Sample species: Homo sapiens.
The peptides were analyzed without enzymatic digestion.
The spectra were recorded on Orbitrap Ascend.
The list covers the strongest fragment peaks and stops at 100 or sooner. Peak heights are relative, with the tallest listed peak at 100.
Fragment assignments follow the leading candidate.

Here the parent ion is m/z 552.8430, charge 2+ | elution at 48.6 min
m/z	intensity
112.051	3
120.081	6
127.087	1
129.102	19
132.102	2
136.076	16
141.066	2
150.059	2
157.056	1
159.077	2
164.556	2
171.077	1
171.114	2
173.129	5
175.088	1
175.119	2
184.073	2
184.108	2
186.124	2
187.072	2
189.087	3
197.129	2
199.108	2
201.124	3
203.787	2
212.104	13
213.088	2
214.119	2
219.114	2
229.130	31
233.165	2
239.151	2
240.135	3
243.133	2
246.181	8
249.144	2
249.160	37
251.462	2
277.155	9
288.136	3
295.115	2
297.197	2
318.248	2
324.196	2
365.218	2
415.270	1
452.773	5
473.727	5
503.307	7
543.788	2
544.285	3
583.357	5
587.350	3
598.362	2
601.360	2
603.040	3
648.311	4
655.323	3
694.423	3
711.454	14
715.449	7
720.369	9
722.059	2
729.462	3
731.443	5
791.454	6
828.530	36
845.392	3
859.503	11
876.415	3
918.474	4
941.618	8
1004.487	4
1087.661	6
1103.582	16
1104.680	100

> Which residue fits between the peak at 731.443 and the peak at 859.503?
The two peaks differ by 128.060; this matches glutamine (Q), residue mass 128.059.

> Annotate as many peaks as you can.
{"246.181": "y2 +KV", "587.350": "y5 +NVQ", "715.449": "y6 +K", "828.530": "y7 +L", "941.618": "y8 +I", "277.155": "b2 +YI", "731.443": "b6", "859.503": "b7 +Q", "249.160": "a2", "1104.680": "p", "136.076": "imm. Y"}

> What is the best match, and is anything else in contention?
YILKNVQKV
P(correct): 0.99
Alternatives: nothing close

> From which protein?
Protein FAM83B (FAM83B, Q5T0W9), residues 63 to 71.

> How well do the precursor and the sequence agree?
The error is +1.1 ppm, given a calculated m/z of 552.8424.